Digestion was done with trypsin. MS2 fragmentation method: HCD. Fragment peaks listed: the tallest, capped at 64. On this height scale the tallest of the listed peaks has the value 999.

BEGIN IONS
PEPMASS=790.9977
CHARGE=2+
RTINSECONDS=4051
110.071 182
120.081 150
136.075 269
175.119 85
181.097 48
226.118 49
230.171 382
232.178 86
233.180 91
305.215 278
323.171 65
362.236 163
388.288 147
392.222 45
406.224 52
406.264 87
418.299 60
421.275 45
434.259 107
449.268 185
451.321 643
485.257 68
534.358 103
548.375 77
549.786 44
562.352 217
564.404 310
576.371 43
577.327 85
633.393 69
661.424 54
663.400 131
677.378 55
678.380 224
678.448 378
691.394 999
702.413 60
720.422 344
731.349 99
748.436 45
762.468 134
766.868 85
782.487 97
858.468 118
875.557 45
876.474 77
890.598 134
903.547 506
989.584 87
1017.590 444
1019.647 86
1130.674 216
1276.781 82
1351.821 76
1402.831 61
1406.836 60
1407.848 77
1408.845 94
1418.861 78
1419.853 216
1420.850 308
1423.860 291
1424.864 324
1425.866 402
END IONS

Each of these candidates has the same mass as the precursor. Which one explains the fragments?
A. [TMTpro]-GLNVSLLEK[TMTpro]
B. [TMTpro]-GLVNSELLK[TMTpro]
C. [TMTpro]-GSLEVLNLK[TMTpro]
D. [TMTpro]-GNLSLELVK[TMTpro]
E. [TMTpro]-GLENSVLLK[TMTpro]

Select C ([TMTpro]-GSLEVLNLK[TMTpro]). b and y ions that find a matching peak: 3 for A, 5 for B, 12 for C, 3 for D and 5 for E.

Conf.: 0.99
Peak assignments: 451.321 y1 +K[TMTpro] | 564.404 y2 +L | 678.448 y3 +N | 890.598 y5 +VL | 1019.647 y6 +E | 362.236 b1 +[TMTpro]-G | 449.268 b2 +S | 562.352 b3 +L | 691.394 b4 +E | 903.547 b6 +VL | 1017.590 b7 +N | 1130.674 b8 +L | 661.424 y3-NH3 | 421.275 a2 | 534.358 a3 | 663.400 a4 | 875.557 a6 | 782.487 parent-NH3^2 | 305.215 cleaved tag